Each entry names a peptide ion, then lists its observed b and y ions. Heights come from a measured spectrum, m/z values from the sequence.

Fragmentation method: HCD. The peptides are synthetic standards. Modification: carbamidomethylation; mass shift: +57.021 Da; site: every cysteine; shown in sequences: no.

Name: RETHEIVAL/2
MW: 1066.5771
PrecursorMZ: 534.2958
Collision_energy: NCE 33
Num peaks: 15
132.102 5 y1
203.139 9 y2
262.632 10 b4^2+
286.151 1 b2
302.207 2 y3
327.154 100 b5^2+
383.696 77 b6^2+
387.199 1 b3
433.230 24 b7^2+
468.749 7 b8^2+
524.258 13 b4
653.300 44 b5
766.384 21 b6
865.453 8 b7
936.490 3 b8

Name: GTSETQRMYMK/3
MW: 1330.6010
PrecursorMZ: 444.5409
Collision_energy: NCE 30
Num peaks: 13
147.113 23 y1
159.076 18 b2
278.153 13 y2
364.683 1 y5^2+
428.712 5 y6^2+
441.217 4 y3
479.236 28 y7^2+
543.757 23 y8^2+
572.257 2 y4
587.273 100 y9^2+
728.358 3 y5
856.417 2 y6
957.464 8 y7

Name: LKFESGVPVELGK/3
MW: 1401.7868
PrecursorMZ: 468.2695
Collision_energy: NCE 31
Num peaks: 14
147.113 4 y1
204.134 10 y2
242.186 4 b2
317.218 17 y3
321.695 96 y6^2+
331.679 1 b6^2+
389.255 2 b3
446.261 29 y4
518.297 1 b4
545.329 25 y5
605.329 1 b5
642.382 100 y6
662.351 32 b6
761.419 12 b7

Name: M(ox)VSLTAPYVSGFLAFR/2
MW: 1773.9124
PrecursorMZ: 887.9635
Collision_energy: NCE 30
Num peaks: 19
175.119 4 y1
247.111 28 b2
322.187 2 y2
334.143 17 b3
393.224 4 y3
447.227 3 b4
506.309 2 y4
548.275 6 b5
578.811 3 y10^2+
619.312 6 b6
710.398 5 y6
797.430 13 y7
896.499 6 y8
1059.562 3 y9
1156.615 100 y10
1227.652 30 y11
1328.700 25 y12
1441.784 8 y13
1528.816 12 y14

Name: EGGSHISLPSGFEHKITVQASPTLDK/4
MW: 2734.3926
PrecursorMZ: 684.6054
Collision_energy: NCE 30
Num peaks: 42
147.113 23 y1
187.071 2 b2
262.140 20 y2
287.166 29 y5^2+
330.682 9 y6^2+
334.654 3 b7^2+
375.224 13 y3
391.196 2 b8^2+
430.230 4 y8^2+
439.722 5 b9^2+
468.184 16 b5
476.271 15 y4
511.749 4 b11^2+
571.977 2 y15^3+
573.324 100 y5
581.268 27 b6
590.984 12 y16^3+
593.300 3 b17^3+
626.323 8 b18^3+
650.877 4 y12^2+
652.346 61 y18^3+
660.356 67 y6
668.300 33 b7
718.334 9 b14^2+
719.407 21 y13^2+
731.393 90 y7
781.384 74 b8
782.381 37 b15^2+
783.928 13 y14^2+
838.923 12 b16^2+
857.462 10 y15^2+
859.452 43 y8
878.437 11 b9
885.973 26 y16^2+
889.447 14 b17^2+
929.489 29 y17^2+
938.981 5 b18^2+
958.520 14 y9
978.015 39 y18^2+
1022.490 11 b11
1059.568 11 y10
1172.652 8 y11

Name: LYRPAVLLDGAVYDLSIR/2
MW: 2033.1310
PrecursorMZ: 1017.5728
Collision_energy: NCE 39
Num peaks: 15
175.119 87 y1
277.155 12 b2
288.203 12 y2
433.256 25 b3
488.319 100 y4
549.819 11 b10^2+
700.414 11 b6
813.498 10 b7
993.536 73 y9
1041.609 59 b9
1108.563 15 y10
1221.647 12 y11
1334.731 9 y12
1546.826 28 b14
1601.890 26 y15

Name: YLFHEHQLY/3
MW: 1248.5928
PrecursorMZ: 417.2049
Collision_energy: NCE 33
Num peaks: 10
182.081 100 y1
277.155 16 b2
295.165 14 y2
413.696 7 y6^2+
414.195 25 b6^2+
478.225 7 b7^2+
561.282 9 b4
690.325 25 b5
827.383 29 b6
955.442 5 b7

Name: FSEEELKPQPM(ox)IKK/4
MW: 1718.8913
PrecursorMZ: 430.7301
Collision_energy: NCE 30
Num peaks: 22
147.113 26 y1
235.108 18 b2
275.208 19 y2
286.502 5 y7^3+
316.694 23 y5^2+
366.895 3 y9^3+
388.292 13 y3
429.249 45 y7^2+
493.193 4 b4
493.297 35 y8^2+
524.948 4 y13^3+
525.269 4 b13^3+
535.327 5 y4
549.839 22 y9^2+
614.360 30 y10^2+
622.235 3 b5
632.380 69 y5
678.881 100 y11^2+
743.403 17 y12^2+
760.439 3 y6
857.491 94 y7
985.586 5 y8

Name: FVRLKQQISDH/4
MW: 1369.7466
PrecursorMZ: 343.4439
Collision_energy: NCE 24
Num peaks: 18
156.077 28 y1
179.572 1 y3^2+
202.126 1 b3^2+
236.114 1 y4^2+
247.144 2 b2
271.104 7 y2
300.852 1 b7^3+
322.716 1 b5^2+
358.136 46 y3
375.544 14 y9^3+
386.745 5 b6^2+
408.567 100 y10^3+
450.774 12 b7^2+
471.220 6 y4
516.329 2 b4
599.278 1 y5
644.424 2 b5
772.483 1 b6